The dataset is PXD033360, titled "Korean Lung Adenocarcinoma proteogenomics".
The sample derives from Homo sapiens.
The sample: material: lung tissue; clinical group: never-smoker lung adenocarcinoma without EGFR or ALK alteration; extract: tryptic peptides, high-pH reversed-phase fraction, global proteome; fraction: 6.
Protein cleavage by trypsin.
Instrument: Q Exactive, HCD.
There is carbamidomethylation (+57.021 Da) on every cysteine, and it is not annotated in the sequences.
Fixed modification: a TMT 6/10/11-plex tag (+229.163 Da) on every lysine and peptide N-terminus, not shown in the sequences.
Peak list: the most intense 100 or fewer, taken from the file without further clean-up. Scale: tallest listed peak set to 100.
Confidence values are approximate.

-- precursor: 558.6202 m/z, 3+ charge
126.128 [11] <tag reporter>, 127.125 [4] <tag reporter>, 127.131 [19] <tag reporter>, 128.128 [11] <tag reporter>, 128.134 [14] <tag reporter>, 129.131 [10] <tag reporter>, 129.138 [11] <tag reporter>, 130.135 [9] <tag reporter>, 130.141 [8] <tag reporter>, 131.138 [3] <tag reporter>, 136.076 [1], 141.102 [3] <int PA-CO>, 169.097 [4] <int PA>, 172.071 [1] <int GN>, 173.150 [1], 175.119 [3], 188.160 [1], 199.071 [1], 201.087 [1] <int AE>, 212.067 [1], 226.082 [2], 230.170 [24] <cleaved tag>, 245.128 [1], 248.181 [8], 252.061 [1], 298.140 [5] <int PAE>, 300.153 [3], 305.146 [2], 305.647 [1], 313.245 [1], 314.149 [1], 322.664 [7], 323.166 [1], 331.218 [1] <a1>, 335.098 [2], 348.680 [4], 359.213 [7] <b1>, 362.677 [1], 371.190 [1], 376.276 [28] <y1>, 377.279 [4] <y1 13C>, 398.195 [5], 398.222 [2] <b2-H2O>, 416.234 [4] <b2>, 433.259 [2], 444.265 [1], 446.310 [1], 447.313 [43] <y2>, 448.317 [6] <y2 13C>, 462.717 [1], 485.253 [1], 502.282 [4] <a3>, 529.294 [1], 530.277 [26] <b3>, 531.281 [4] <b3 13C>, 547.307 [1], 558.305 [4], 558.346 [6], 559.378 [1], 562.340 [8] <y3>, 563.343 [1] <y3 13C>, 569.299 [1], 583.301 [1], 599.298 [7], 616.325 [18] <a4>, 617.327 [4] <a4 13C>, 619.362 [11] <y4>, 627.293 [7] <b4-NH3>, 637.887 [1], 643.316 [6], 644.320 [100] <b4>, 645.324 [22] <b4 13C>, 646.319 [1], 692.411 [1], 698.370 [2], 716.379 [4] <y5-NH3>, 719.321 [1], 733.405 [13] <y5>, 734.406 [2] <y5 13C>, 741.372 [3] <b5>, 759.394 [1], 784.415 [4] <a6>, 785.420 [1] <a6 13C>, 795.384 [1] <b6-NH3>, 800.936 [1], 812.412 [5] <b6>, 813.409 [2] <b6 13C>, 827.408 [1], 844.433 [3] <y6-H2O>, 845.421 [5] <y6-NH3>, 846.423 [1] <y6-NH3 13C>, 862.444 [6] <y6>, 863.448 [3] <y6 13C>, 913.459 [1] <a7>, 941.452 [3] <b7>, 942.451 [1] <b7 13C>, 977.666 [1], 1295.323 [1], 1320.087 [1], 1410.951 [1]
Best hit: EGNNPAENGDAK 99%
Mods: only the fixed ones; Molecular formula: C63[13C]8H114N18[15N]2O26; Calculated monoisotopic mass: 1672.8422 Da; Bonds covered: 11 of 11; Species: Homo sapiens; Measured neutral mass: 1672.839 Da; Residues the ladder does not order: none